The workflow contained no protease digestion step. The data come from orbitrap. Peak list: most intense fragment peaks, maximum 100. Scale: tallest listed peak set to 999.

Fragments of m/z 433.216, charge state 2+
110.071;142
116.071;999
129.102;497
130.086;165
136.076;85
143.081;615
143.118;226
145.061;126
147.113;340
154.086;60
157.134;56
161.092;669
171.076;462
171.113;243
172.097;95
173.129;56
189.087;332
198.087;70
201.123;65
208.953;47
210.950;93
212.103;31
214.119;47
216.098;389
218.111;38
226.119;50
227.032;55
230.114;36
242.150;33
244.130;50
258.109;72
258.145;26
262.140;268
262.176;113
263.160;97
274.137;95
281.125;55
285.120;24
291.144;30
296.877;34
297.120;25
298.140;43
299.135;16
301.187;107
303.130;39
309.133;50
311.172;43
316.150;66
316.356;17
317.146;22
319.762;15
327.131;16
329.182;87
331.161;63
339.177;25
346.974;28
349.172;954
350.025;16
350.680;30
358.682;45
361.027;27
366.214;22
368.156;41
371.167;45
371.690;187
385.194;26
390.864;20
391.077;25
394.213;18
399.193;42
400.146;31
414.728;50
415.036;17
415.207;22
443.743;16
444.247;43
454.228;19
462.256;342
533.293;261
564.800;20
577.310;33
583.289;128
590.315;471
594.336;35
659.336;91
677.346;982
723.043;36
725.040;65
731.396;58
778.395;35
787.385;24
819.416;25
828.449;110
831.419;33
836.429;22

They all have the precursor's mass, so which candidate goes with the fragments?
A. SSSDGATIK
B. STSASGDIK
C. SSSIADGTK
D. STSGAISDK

Answer: D (STSGAISDK).

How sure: 0.99
Ion assignments: 129.102 y1-H2O, 130.086 y1-NH3, 145.061 SG internal, 147.113 y1, 161.092 a2, 171.076 b2-H2O, 173.129 IS-CO internal, 189.087 b2, 198.087 SGA-H2O internal, 201.123 IS internal, 216.098 SGA internal, 242.150 GAI internal, 244.130 y2-H2O, 258.109 b3-H2O, 258.145 y5-H2O++, 262.140 y2, 298.140 ISD-H2O internal, 316.150 ISD internal, 317.146 TSGA internal, 329.182 SGAI internal, 331.161 y3-H2O, 339.177 y7++, 349.172 y3, 444.247 y4-H2O, 462.256 y4, 533.293 y5, 590.315 y6, 659.336 y7-H2O, 677.346 y7, 778.395 y8